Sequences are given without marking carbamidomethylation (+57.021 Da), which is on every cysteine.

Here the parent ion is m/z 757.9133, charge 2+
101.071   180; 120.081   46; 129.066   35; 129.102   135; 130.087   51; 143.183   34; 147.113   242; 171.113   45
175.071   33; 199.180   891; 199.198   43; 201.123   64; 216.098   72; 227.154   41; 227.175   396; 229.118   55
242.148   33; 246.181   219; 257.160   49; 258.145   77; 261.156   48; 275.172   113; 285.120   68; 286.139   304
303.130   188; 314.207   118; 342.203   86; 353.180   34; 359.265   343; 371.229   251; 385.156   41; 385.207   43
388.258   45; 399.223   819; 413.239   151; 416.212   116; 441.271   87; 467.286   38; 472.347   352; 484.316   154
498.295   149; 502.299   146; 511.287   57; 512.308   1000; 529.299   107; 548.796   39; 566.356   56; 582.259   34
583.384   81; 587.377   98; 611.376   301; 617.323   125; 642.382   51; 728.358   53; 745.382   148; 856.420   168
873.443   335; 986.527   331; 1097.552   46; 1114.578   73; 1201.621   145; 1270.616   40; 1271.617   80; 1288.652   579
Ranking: {"LISSQIQQDNIQK": "almost certain"}
Chemical formula: C64H111N19O23; Share of listed intensity explained: 54%; Precursor neutral mass: 1513.812 Da; Order taken from the database: none
Peak assignments: immonium Q 101.071 | y1-H2O 129.102 | y1-NH3 130.087 | y1 147.113 | int(SS) 175.071 | a2 199.180 | int(IS) 201.123 | int(SQ) 216.098 | b2 227.175 | int(QI) 242.148 | y2-H2O 257.160 | y2-NH3 258.145 | y2 275.172 | int(SSQ-H2O) 285.120 | int(SSQ) 303.130 | b3 314.207 | y3-NH3 371.229 | y3 388.258 | int(ISSQ) 416.212 | y4 502.299 | b5-H2O 511.287 | b5 529.299 | y9-H2O++ 548.796 | y5 617.323 | b6 642.382 | y6-NH3 728.358 | y6 745.382 | y7-NH3 856.420 | y7 873.443 | y8 986.527 | y9-NH3 1097.552 | y9 1114.578 | y10 1201.621 | y11-NH3 1271.617 | y11 1288.652

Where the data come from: The sample was obtained from Marchantia polymorpha. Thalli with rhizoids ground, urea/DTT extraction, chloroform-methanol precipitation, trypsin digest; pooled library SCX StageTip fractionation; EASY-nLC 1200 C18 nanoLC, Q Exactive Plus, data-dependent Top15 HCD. Experimental condition: run type: fraction series; material: thallus with rhizoids; pooled conditions: Tak-1, Tak-2, Mpfer-1, Mpmri-1; extract: strong cation exchange fractionation; fraction: SCX fraction 5. Proteins were cut into peptides with trypsin. Instrument: Q Exactive Plus; fragmentation: HCD.